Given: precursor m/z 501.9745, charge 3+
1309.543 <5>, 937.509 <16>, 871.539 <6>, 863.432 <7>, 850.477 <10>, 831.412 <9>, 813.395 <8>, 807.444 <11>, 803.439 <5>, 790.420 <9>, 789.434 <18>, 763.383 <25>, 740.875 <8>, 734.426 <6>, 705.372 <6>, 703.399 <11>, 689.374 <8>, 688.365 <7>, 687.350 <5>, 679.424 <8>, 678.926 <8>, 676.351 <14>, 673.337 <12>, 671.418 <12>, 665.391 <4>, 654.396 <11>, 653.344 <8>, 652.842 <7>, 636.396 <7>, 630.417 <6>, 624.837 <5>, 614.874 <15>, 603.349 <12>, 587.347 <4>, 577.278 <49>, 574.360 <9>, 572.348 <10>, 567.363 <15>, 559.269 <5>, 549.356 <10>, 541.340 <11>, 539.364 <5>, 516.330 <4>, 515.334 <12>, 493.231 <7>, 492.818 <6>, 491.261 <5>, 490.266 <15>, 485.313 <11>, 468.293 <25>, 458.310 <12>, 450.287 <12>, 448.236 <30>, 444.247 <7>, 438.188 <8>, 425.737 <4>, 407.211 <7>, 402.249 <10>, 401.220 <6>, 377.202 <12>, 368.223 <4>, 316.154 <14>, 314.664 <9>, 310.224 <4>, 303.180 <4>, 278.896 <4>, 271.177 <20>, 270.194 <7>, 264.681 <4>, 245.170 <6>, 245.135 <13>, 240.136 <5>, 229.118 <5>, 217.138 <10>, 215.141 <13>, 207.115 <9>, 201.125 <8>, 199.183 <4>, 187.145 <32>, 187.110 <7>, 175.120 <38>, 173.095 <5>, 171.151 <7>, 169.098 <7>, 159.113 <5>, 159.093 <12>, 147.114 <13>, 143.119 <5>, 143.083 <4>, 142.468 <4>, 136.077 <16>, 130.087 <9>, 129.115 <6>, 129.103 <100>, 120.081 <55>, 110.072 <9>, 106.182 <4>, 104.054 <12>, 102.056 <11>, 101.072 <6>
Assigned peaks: 102.056 (Imm-E), 104.054 (Imm-M), 120.081 (Imm-F), 316.154 (y3), 407.211 (b3), 444.247 (y4), 492.818 (y9^2), 549.356 (y10^2), 572.348 (y5), 614.874 (y11^2), 654.396 (y6-NH3), 671.418 (y6), 678.926 (b12^2), 679.424 (b12^2 M+1), 734.426 (b6), 871.539 (y8)
Hits:
1. FKMLLTVVKKPAE (0.90)
Calculated mass: 1502.8895 Da
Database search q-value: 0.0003
Species: Acididesulfobacillus acetoxydans
Precursor neutral mass: 1502.902 Da
Likely interfering peptide: MKDLNAASVEAAMR/3 at m/z 502.92, with 175.120 (y1), 377.202 (y3), 448.236 (y4), 577.278 (y5), 673.337 (b6), 676.351 (y6), 763.383 (y7), 831.412 (b8)

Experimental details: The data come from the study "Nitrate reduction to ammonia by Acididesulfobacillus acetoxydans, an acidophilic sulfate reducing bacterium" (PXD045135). The sample analysed here came from Acididesulfobacillus acetoxydans. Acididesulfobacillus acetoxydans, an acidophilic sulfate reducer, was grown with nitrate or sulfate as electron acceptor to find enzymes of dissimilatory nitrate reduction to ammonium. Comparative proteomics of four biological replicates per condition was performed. Sample conditions: strain: DSM 29876; material: cells; medium: anoxic basal medium with glycerol and yeast extract; time: mid-exponential phase; treatment: nitrate as electron acceptor (20 mM nitrate). Protease used: trypsin. The instrument was Orbitrap Exploris 480, and the fragmentation method was HCD.